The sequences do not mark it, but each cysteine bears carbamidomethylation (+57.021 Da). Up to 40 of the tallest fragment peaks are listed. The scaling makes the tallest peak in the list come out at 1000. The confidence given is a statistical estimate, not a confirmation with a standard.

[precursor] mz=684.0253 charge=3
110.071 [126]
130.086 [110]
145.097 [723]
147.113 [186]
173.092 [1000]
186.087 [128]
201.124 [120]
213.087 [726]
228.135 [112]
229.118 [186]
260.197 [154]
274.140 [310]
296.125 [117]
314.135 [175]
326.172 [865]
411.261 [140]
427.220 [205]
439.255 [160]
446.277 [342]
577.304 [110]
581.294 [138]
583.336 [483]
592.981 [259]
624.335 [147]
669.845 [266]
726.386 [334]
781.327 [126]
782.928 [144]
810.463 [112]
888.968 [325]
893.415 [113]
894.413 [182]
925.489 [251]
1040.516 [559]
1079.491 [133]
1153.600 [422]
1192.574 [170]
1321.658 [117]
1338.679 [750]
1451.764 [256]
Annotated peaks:
immonium H 110.071
y1-NH3 130.086
a2 145.097
y1 147.113
b2 173.092
int GQ 186.087
int DI-CO 201.124
int PD 213.087
int NI 228.135
int DI 229.118
y2 260.197
b3 274.140
int TPD-H2O 296.125
int TPD 314.135
int PDI 326.172
int TPDI 427.220
int PDII 439.255
y3 446.277
y9²⁺ 577.304
b6-H2O 581.294
y4 583.336
y15³⁺ 592.981
int PDIIGQ 624.335
y11²⁺ 669.845
y12²⁺ 726.386
y13²⁺ 782.928
y6 810.463
y15²⁺ 888.968
y7 925.489
y8 1040.516
y9 1153.600
y11-NH3 1321.658
y11 1338.679
y12 1451.764
Hits:
1. TATPDIIGQLDDNIHWIK (confidence 99%)
Elemental formula: C92H144N24O29 | Matched intensity: 92% | Backbone bonds with an ion: 13 of 17 | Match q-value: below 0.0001 | Source protein: Urocanate hydratase (hutU, A0A2A6EE48) | Protein's organism: Prevotella intermedia | Precursor neutral mass: 2049.054 Da

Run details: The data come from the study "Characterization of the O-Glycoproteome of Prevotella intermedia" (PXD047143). The sample material stems from Prevotella intermedia ATCC 25611 = DSM 20706. Sample details: strain: ATCC 25611. The protein sample was treated with trypsin for digestion. Mass spectrometer used: Orbitrap Fusion Lumos.